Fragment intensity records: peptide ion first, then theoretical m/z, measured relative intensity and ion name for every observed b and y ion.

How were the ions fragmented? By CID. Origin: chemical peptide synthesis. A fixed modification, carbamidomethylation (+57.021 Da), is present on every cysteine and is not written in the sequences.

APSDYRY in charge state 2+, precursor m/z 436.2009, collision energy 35
169.097 <11> [b2]
182.081 <2> [y1]
256.129 <2> [b3]
338.182 <2> [y2]
345.664 <3> [b6^2+]
352.156 <4> [y5^2+]
371.156 <7> [b4]
400.682 <100> [y6^2+]
501.246 <16> [y3]
616.273 <6> [y4]
690.321 <1> [b6]
703.305 <34> [y5]
800.357 <2> [y6]

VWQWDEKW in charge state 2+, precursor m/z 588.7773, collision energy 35
205.097 <51> [y1]
286.155 <100> [b2]
333.192 <22> [y2]
414.214 <66> [b3]
446.203 <20> [y6^2+]
462.235 <30> [y3]
577.262 <25> [y4]
600.293 <3> [b4]
715.320 <16> [b5]
763.341 <71> [y5]
844.362 <11> [b6]
891.400 <76> [y6]
972.457 <29> [b7]

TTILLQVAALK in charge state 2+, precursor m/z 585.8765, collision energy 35
203.103 <13> [b2]
260.197 <12> [y2]
316.187 <19> [b3]
331.234 <91> [y3]
402.271 <32> [y4]
428.287 <1> [y8^2+]
429.271 <30> [b4]
484.829 <45> [y9^2+]
501.340 <26> [y5]
535.353 <2> [y10^2+]
542.355 <25> [b5]
629.398 <72> [y6]
670.413 <10> [b6]
742.482 <100> [y7]
769.482 <17> [b7]
840.519 <53> [b8]
855.566 <85> [y8]
911.556 <13> [b9]
968.650 <64> [y9]
1024.640 <21> [b10]